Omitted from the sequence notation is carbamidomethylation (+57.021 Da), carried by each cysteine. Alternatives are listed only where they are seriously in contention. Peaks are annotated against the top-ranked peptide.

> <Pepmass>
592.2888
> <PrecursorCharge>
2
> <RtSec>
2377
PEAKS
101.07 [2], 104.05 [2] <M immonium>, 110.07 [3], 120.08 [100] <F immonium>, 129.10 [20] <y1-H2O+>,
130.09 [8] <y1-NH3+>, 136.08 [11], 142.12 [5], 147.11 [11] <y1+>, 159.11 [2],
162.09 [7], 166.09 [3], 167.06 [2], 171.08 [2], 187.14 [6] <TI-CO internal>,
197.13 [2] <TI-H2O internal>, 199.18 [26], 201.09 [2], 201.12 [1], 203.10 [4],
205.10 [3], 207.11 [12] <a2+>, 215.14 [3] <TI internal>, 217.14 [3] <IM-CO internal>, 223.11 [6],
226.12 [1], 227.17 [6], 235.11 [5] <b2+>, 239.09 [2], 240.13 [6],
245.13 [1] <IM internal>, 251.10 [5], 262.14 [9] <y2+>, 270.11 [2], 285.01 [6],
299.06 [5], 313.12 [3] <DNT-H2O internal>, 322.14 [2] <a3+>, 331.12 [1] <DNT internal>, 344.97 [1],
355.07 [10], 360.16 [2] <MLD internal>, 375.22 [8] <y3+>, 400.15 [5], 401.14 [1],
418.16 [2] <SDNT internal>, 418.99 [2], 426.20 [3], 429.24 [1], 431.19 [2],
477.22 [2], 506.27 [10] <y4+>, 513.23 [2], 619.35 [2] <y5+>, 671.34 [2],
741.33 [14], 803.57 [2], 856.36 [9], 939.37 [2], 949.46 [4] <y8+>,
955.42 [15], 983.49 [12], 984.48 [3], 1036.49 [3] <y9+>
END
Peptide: FSDNTIMLDK
Match confidence: 99%
PTMs: none
Molecular formula: C51H82N12O18S
Calculated monoisotopic mass: 1182.5591 Da
Precursor mass error: +3.4 ppm
Intensity explained: 52%
Backbone bonds with an ion: 7 of 9
From protein: FeS assembly protein SufD (sufD, S5ZV01)
Measured neutral mass: 1182.563 Da

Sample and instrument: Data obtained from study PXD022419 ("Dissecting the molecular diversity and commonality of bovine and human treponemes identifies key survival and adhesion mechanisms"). Sample conditions: organism: Treponema pedis; material: cell pellet. The peptides result from digestion with trypsin. Instrument of acquisition: Q Exactive.